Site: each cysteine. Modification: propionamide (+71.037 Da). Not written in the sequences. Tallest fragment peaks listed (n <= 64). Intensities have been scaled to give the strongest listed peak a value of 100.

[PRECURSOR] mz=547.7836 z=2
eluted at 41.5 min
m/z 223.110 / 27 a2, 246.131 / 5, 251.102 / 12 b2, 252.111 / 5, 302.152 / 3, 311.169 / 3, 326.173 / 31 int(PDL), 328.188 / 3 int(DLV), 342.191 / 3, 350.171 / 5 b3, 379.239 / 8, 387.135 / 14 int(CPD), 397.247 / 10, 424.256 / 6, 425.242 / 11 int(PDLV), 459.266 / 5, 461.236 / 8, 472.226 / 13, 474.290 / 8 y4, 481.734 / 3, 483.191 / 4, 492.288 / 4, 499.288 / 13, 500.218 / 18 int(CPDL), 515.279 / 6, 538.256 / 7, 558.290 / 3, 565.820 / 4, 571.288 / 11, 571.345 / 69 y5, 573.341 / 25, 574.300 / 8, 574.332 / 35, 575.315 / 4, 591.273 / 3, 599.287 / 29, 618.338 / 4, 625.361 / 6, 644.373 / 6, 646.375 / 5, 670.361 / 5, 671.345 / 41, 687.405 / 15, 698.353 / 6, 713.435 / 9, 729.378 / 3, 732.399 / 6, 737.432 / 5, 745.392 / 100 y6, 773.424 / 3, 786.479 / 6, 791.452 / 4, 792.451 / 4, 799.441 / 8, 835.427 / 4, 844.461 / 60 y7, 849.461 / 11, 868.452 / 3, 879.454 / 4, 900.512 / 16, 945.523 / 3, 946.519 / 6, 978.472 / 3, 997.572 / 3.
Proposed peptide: SYVCPDLVK
Confidence: firm
PTMs: only the fixed ones
Calculated monoisotopic mass: 1093.5478 Da
Precursor error: +4.4 ppm
Share of listed intensity explained: 46%
Protein's organism: Homo sapiens
Measured neutral mass: 1093.553 Da
Termini: one end was not made by the enzyme
Order taken from the database: S1-Y2, D6-K9

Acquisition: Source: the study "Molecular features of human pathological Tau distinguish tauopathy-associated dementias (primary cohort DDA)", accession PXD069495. This sample is of Homo sapiens origin. Sample conditions: material: cerebral cortex; clinical group: chronic traumatic encephalopathy; extract: sarkosyl-insoluble fraction. The peptides result from digestion with trypsin. The spectra were recorded on timsTOF Pro.